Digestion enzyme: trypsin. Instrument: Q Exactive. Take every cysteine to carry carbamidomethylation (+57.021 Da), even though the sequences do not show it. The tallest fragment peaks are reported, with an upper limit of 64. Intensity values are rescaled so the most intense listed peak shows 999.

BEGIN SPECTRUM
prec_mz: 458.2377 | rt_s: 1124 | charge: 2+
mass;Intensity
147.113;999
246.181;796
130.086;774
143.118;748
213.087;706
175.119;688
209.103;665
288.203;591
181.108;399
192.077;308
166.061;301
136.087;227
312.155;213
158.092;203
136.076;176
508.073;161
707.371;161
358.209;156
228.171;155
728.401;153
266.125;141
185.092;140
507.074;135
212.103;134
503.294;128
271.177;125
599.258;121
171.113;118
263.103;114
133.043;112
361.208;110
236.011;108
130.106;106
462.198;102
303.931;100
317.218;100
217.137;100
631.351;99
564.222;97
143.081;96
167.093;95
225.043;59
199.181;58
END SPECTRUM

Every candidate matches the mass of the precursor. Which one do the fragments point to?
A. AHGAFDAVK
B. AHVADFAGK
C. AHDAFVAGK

Candidate A, AHGAFDAVK. Matched b and y ions: 7 for A, 3 for B and 3 for C.

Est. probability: 99%
Peak annotations: 147.113: y1+; 246.181: y2+; 317.218: y3+; 707.371: y7+; 209.103: b2+; 266.125: b3+; 599.258: b6+; 130.086: y1-NH3+; 228.171: y2-H2O+; 181.108: a2+